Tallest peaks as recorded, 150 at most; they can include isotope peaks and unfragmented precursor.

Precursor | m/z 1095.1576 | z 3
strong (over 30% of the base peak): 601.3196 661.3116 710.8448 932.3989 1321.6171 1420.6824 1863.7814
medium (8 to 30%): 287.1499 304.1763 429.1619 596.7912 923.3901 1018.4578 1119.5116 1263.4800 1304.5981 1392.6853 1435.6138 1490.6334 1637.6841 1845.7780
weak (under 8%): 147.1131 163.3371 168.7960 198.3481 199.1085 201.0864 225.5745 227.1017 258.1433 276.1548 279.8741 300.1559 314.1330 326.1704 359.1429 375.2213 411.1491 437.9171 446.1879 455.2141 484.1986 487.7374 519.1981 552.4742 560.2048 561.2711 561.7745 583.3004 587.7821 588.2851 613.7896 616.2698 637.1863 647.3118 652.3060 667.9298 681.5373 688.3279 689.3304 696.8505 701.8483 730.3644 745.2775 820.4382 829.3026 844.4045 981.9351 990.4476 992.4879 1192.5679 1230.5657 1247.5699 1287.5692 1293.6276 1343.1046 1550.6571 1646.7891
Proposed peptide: FRPPPPQGDEAEVPESDMGQTSSNEPEVEK (confidence 99%)
Modifications: none; Molecular formula: C138H211N37O54S; Theoretical neutral mass: 3282.4623 Da; Intensity explained: 92%; Protein: (thale cress) hypothetical protein (AT9943_LOCUS1048, A0A5S9U0W1); Residues: 190-219; Protein's organism: Arabidopsis thaliana; Observed mass: 3282.451 Da
Assigned peaks: 147.1131 [y1], 199.1085 [int(PE-CO)], 201.0864 [int(EA)], 227.1017 [int(PE)], 258.1433 [y2-H2O], 276.1548 [y2], 287.1499 [b2-NH3], 300.1559 [int(AEV)], 304.1763 [b2], 314.1330 [int(PES)], 326.1704 [int(EVP)], 375.2213 [y3], 429.1619 [int(PESD)], 455.2141 [int(EVPE)], 487.7374 [b9-H2O^2], 560.2048 [int(PESDM)], 561.2711 [b10^2], 583.3004 [y5-H2O], 587.7821 [b11-H2O^2], 588.2851 [b11-NH3^2], 596.7912 [b11^2], 601.3196 [y5], 652.3060 [b12-H2O^2], 661.3116 [b12^2], 701.8483 [b13-H2O^2], 710.8448 [b13^2], 730.3644 [y6], 820.4382 [b7], 844.4045 [y7], 923.3901 [y17-H2O^2], 932.3989 [y17^2], 981.9351 [y18^2], 990.4476 [b18^2], 992.4879 [b9], 1018.4578 [y9], 1119.5116 [y10], 1192.5679 [b11], 1230.5657 [y11-NH3], 1247.5699 [y11], 1287.5692 [y12-NH3], 1293.6276 [a12], 1304.5981 [y12], 1321.6171 [b12], 1392.6853 [a13], 1420.6824 [b13], 1435.6138 [y13], 1490.6334 [y28^2], 1550.6571 [y14], 1637.6841 [y15], 1646.7891 [b15], 1845.7780 [y17-H2O], 1863.7814 [y17]

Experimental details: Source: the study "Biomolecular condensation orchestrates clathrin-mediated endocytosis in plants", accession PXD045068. Organism of origin: Arabidopsis thaliana. Sample details: strain: PSB-D; material: cell suspension culture. Proteolysis was carried out with trypsin. Data acquired on Q Exactive.